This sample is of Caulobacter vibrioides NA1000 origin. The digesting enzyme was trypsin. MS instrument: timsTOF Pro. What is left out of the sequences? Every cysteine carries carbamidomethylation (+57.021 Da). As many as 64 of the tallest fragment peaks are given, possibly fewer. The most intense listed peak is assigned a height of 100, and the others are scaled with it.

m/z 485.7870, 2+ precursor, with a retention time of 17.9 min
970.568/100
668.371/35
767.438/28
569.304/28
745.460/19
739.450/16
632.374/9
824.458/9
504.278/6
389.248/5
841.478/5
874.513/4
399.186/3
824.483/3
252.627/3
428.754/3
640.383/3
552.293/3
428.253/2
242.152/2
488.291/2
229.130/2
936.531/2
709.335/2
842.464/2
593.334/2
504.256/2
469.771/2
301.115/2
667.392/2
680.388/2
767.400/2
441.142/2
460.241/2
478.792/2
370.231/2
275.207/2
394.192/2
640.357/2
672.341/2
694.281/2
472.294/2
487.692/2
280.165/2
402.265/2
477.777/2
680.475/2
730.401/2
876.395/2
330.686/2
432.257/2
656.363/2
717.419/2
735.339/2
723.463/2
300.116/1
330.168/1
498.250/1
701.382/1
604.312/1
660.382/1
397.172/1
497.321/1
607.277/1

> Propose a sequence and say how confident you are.
LRPSDVVGK - 0.95

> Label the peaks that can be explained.
402.265,y(4)
701.382,y(7) +PSD
569.304,b(5)
668.371,b(6) +V
767.438,b(7) +V
824.458,b(8) +G
970.568,prec
300.116,internal PSD
399.186,internal PSDV

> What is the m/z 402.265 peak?
m/z 402.265 is y(4): the last 4 residues (VVGK), charge 1+.

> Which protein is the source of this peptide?
DNA primase (dnaG, A0A0H3CCD7), residues 15 to 23.

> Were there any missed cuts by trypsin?
Zero.